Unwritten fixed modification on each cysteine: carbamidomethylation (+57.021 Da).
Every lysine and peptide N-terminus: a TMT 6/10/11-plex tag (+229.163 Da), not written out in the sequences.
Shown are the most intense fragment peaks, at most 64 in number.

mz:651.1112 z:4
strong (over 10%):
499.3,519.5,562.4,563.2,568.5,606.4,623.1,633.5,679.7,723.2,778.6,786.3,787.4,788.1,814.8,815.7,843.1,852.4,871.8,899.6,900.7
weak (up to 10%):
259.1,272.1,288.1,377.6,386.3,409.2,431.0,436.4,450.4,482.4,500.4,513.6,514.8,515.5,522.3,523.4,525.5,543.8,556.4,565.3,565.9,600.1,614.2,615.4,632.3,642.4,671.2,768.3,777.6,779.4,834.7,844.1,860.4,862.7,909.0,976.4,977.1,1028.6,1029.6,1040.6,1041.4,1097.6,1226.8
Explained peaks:
mz,ion
259.1,a1
272.1,y2
386.3,b2
409.2,y3
431.0,y7(2+)
450.4,b7(2+)
499.3,b3
500.4,b3+i
519.5,y13-H2O(3+)
522.3,y4
523.4,y4+i
525.5,y13(3+)
568.5,y14(3+)
606.4,y15(3+)
623.1,y10(2+) or b10(2+)
632.3,y5-H2O
633.5,y5-NH3
671.2,b5 or y11-NH3(2+)
679.7,y11(2+) or b11(2+)
723.2,y12(2+)
777.6,b19(3+)
778.6,y13-H2O(2+)
786.3,b6
787.4,y13(2+)
814.8,b13(2+)
843.1,y14-H2O(2+)
852.4,y14(2+)
860.4,y7
871.8,b14(2+)
899.6,b7
900.7,b7+i
1028.6,b8
1029.6,b8+i
1040.6,b17(2+)
Best hit: GVLN[Deamidated]GDIEESIDRLPIQLHPR - 95%
Chemical formula: C111[13C]4H190N31[15N]O36
Explained intensity: 74%
Backbone bonds with an ion: 11 of 20
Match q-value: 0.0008
Neutral mass: 2600.416 Da

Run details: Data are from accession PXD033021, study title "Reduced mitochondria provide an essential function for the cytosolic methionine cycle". In terms of species, the sample is from Paratrimastix pyriformis. Sample conditions: material: cells; tmt channels: differential centrifugation subcellular fractions (LOPIT). Protein cleavage by trypsin. MS/MS on Orbitrap Fusion, fragmentation by CID. MS2 resolution: low (0.5 m/z tolerance).